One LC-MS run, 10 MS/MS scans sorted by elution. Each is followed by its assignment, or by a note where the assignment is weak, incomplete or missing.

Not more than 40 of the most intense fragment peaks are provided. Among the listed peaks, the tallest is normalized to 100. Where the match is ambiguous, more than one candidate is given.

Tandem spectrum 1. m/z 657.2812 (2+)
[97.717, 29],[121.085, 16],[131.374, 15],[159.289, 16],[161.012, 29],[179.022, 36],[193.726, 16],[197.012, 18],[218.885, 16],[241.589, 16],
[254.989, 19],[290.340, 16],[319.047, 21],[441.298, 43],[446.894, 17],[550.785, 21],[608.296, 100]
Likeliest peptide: DDMLC(+57.02)AGFAEGK (35%)
Peak assignments:
608.296	y(6)

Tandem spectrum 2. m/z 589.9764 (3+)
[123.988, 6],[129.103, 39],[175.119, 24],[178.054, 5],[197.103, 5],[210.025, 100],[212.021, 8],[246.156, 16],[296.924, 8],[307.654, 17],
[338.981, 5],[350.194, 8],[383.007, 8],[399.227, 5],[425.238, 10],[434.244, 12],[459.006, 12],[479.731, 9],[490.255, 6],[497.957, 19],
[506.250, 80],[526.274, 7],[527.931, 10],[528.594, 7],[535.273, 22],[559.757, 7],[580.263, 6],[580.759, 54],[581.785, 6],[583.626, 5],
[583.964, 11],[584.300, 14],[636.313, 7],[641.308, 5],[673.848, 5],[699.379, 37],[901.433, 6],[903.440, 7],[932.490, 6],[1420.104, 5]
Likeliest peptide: GRGPKGDKASDPEAGVAR (60%)
Peak assignments:
175.119	y(1)
197.103	b(2)-NH3
246.156	y(2)
350.194	y(7)^2
425.238	b(9)-H2O^2
434.244	b(9)^2
526.274	b(11)-H2O^2
535.273	b(11)^2
584.300	precursor-NH3^3
699.379	y(7)
901.433	y(9)

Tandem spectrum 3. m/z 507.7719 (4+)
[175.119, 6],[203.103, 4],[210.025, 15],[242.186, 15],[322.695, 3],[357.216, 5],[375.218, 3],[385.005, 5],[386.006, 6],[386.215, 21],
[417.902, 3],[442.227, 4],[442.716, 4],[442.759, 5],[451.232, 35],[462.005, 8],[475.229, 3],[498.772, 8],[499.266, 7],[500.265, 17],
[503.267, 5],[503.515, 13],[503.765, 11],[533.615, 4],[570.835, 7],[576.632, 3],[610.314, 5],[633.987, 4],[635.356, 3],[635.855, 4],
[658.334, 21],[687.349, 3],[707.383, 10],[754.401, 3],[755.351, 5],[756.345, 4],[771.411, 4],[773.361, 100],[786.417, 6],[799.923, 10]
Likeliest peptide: KATEGQGSEQKIPGATNRR (99%)
Protein's organism: Bos taurus
Peak assignments:
175.119	y(1)
386.215	y(7)^2
442.759	y(8)^2
503.267	precursor-H2O^4
503.515	precursor-NH3^4
503.765	precursor-NH3^4+i
533.615	y(15)^3
570.835	y(10)^2
576.632	y(16)^3
610.314	y(17)^3
633.987	y(18)^3
635.356	y(11)^2
635.855	y(11)^2+i
707.383	y(13)^2
754.401	y(7)-NH3
799.923	y(15)^2

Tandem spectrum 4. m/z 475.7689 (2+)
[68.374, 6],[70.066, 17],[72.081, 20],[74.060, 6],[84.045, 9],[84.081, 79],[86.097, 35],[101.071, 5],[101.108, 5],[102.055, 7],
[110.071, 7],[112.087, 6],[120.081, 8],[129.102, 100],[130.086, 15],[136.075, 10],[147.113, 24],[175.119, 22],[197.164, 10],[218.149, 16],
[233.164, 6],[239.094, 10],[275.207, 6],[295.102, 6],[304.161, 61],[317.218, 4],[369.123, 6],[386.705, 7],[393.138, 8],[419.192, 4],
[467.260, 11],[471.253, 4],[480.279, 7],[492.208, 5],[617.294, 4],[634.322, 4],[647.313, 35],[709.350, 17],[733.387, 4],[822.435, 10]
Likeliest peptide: KLDNYK(+42.01)K (95%)
Peak assignments:
84.081	imm. K-NH3
86.097	imm. L/I
101.108	a(1)
129.102	y(1)-H2O
130.086	y(1)-NH3
136.075	imm. Y
147.113	y(1)
317.218	y(2)
393.138	internal DNY
467.260	precursor-NH3^2
471.253	b(4)
480.279	y(3)
617.294	b(5)-NH3
634.322	b(5)
709.350	y(5)
822.435	y(6)

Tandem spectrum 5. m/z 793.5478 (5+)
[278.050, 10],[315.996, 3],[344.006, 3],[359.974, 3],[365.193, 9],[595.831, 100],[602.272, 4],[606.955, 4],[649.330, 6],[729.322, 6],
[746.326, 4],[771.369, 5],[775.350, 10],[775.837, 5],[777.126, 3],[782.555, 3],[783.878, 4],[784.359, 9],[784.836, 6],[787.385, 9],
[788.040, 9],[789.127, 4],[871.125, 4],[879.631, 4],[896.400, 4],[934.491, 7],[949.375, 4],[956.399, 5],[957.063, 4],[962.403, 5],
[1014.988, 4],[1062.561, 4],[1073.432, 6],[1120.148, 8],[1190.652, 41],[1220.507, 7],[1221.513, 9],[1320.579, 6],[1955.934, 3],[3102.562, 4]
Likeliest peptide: no confident match

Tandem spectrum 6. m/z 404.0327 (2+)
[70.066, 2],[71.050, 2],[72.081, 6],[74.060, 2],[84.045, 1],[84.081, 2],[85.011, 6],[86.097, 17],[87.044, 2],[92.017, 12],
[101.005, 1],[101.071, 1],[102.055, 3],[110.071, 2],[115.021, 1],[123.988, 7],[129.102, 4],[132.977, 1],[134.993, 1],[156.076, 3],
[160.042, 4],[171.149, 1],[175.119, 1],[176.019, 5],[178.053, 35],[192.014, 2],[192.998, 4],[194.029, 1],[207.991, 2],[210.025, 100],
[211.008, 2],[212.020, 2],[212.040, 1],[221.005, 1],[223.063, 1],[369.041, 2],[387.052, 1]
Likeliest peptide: no reliable match

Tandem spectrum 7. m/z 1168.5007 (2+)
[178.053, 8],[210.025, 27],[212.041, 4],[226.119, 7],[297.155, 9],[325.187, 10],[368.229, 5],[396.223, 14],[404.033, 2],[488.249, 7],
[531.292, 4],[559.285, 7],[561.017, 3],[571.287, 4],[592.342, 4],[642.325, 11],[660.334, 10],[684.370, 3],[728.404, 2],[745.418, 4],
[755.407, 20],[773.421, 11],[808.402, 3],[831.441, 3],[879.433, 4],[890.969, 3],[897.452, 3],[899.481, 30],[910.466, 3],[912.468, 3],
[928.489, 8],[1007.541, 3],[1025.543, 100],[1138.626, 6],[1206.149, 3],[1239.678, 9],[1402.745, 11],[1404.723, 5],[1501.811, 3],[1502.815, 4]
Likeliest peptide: no peptide assigned

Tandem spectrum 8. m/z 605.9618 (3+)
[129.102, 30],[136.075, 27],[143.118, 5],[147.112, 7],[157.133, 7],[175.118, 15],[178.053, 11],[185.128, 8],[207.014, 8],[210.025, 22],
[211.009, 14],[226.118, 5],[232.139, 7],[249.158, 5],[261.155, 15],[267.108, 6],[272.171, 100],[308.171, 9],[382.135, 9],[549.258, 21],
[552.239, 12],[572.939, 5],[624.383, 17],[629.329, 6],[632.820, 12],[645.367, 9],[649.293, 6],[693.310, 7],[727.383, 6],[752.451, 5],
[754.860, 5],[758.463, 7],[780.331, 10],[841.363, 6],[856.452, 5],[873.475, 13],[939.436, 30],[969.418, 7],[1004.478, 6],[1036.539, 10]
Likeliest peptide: VAHEDPMYDIIRDNK (99%)
Protein's organism: Homo sapiens
Peak assignments:
129.102	y(1)-H2O
136.075	imm. Y
143.118	a(2)
147.112	y(1)
261.155	y(2)
308.171	b(3)
382.135	internal HED
549.258	y(13)^3
552.239	b(5)
572.939	y(14)^3
632.820	y(10)^2
645.367	y(5)
649.293	b(6)
754.860	y(12)^2
780.331	b(7)
856.452	y(7)-NH3
873.475	y(7)
1036.539	y(8)

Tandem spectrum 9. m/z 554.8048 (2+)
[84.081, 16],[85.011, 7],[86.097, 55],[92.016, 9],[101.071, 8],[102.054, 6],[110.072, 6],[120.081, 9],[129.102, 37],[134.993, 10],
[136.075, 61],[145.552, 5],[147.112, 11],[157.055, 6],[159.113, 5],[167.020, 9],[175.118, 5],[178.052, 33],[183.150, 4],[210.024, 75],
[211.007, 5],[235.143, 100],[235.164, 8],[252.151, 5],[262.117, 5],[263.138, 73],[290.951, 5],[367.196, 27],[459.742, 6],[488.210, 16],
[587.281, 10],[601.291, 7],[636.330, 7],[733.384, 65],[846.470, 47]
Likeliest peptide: YVLPNFEVK (70%)
Peak assignments:
84.081	imm. K-NH3
86.097	imm. L/I
102.054	imm. E
120.081	imm. F
129.102	y(1)-H2O
136.075	imm. Y
147.112	y(1)
235.143	a(2)
262.117	internal NF
263.138	b(2)
367.196	y(6)^2
488.210	internal PNFE
587.281	internal PNFEV
636.330	y(5)
733.384	y(6)
846.470	y(7)

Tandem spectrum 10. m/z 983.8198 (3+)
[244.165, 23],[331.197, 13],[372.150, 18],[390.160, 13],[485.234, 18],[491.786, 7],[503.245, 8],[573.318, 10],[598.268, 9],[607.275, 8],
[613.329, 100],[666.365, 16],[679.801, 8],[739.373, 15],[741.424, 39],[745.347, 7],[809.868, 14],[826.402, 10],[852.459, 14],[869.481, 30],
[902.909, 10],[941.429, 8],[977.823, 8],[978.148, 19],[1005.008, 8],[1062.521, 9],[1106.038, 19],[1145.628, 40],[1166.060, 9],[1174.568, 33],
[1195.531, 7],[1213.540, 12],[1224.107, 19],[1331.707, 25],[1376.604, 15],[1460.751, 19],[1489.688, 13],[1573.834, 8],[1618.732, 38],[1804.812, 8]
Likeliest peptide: SSQSIVHSNGNTYLEWYLQKPGQSPK selected as M+1 (90%)
Peak assignments:
244.165	y(2)
331.197	y(3)
372.150	b(4)-H2O
390.160	b(4)
485.234	b(5)-H2O
491.786	y(9)^2
503.245	b(5)
573.318	y(10)^2
598.268	b(12)-NH3^2
613.329	y(6)
679.801	b(13)-NH3^2
739.373	b(7)
741.424	y(7)
826.402	b(8)
852.459	y(8)-NH3
869.481	y(8)
1005.008	y(17)^2
1145.628	y(10)
1195.531	b(12)-NH3
1331.707	y(11)
1460.751	y(12)
1573.834	y(13)

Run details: The study covers Homo sapiens and Mus musculus. The digestion used trypsin. Spectrometer: Q Exactive.